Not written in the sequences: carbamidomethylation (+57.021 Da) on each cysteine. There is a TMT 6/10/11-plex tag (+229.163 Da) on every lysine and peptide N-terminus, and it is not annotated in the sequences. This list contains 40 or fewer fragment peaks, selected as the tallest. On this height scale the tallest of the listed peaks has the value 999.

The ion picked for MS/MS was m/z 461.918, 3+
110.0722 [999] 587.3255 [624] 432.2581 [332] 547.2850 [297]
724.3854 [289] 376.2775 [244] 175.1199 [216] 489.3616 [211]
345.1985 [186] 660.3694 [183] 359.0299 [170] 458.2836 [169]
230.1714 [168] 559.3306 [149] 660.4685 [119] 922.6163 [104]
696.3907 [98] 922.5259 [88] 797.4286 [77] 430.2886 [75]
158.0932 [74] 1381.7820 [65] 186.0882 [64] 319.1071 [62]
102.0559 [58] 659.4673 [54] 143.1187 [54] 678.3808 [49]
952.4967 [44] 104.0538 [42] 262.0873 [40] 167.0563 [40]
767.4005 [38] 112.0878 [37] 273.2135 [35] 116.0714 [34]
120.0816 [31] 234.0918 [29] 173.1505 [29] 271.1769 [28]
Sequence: DLEHLDSGIR
Assignment confidence: 99%
Other possibilities: -
Mods: only the fixed ones
Elemental formula: C56[13C]4H99N16[15N]O20
Bonds covered: 7 of 9
From protein: Argininosuccinate synthase (argG, Q0JY61)
Protein's organism: Cupriavidus necator
Precursor neutral mass: 1382.732 Da
Peak assignments:
ion	m/z
immonium H	110.0722
b3	587.3255
y4	432.2581
y5	547.2850
b4	724.3854
y1	175.1199
b1	345.1985
y6	660.3694
b2	458.2836
whole tag	230.1714
a3	559.3306
a4	696.3907
y7	797.4286
a2	430.2886
y1-NH3	158.0932
immonium E	102.0559
b6	952.4967
immonium R-NH3	112.0878
y2-NH3	271.1769

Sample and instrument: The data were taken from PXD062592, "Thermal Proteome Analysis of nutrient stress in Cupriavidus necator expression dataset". Sampled organism(s): Cupriavidus necator H16. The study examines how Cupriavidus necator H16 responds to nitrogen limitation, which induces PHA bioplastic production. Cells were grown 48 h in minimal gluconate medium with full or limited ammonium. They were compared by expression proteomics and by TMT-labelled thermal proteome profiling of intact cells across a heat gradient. Conditions of this sample: strain: H16; material: cells. Enzyme used for proteolysis: trypsin. Mass spectrometer: Q Exactive. The software merged each recognised isotope cluster into one peak at charge 1.